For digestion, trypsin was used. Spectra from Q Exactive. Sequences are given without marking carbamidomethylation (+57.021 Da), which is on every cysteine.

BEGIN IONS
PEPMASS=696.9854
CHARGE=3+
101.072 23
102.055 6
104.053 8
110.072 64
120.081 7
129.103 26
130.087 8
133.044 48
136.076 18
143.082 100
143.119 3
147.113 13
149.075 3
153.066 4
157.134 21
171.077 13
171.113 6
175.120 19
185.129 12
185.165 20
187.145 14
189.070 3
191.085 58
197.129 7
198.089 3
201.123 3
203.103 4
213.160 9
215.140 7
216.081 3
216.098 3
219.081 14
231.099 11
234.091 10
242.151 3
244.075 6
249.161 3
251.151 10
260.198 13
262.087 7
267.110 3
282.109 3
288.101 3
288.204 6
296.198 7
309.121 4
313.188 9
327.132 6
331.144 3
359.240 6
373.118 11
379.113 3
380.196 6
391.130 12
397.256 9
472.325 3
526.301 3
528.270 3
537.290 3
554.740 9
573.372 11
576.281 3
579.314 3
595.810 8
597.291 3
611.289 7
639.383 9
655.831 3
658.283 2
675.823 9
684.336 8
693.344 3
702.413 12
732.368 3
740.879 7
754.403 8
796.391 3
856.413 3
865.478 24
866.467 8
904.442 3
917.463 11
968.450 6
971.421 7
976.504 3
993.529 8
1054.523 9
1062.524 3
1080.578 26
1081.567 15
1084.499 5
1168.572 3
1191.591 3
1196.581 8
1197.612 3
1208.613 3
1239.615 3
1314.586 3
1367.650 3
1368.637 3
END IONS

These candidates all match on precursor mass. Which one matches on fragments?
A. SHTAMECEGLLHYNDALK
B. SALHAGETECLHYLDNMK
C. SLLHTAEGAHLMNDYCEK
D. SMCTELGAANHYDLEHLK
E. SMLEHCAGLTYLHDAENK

D, sequence SMCTELGAANHYDLEHLK.

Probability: 99%
Ion assignments: 102.06 E immonium; 104.05 M immonium; 110.07 H immonium; 129.10 y1-H2O; 130.09 y1-NH3; 133.04 C(cam) immonium; 136.08 Y immonium; 147.11 y1; 191.09 a2; 219.08 b2; 242.15 internal-LGA; 260.20 y2; 313.19 internal-LGAA; 373.12 internal-CTE-H2O; 379.11 b3; 380.20 internal-LEH; 391.13 internal-CTE; 397.26 y3; 526.30 y4; 576.28 y9-NH3++; 639.38 y5; 655.83 y11++; 675.82 y12-NH3++; 684.34 y12++; 732.37 y13-NH3++; 740.88 y13++; 754.40 y6; 796.39 y14-H2O++; 917.46 y7; 1054.52 y8; 1168.57 y9; 1239.62 y10; 1367.65 y12